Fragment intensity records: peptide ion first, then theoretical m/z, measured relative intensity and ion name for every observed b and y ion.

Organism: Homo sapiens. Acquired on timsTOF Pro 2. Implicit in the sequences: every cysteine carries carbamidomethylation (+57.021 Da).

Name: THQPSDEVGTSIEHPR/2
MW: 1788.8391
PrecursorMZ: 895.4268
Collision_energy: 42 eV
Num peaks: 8
367.172 510 b3
551.257 543 b5
894.395 999 b8
896.458 640 y8
995.527 250 y9
1052.464 543 b10
1239.596 521 y11
1423.681 109 y13

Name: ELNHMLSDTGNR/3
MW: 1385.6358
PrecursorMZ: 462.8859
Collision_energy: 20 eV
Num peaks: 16
325.149 719 y6(2+)
346.183 561 y3
369.684 626 b6(2+)
447.211 564 y8(2+)
447.231 476 y4
470.713 719 b8(2+)
494.236 366 b4
515.740 434 y9(2+)
521.237 637 b9(2+)
562.258 520 y5
572.762 554 y10(2+)
625.276 999 b5
649.290 931 y6
738.360 424 b6
762.374 280 y7
893.415 452 y8

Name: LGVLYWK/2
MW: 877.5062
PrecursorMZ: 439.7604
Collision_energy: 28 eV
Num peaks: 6
270.181 505 b3
333.192 602 y2
496.255 668 y3
609.340 999 y4
708.408 717 y5
765.429 684 y6

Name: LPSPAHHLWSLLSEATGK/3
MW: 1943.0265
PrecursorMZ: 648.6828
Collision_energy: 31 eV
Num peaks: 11
298.176 689 b3
427.238 837 b8(2+)
592.294 528 y6
620.335 921 b11(2+)
705.378 915 y7
740.384 584 b7
823.936 570 y15(2+)
853.468 415 b8
867.452 999 y16(2+)
905.494 450 y9
1091.573 415 y10

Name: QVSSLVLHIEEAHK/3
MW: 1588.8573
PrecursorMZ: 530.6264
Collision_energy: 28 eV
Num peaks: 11
432.222 999 y7(2+)
484.251 373 y4
488.764 522 y8(2+)
594.840 612 y10(2+)
614.351 378 b6
638.356 347 y11(2+)
681.872 495 y12(2+)
726.378 410 y6
731.407 446 y13(2+)
863.437 315 y7
976.521 373 y8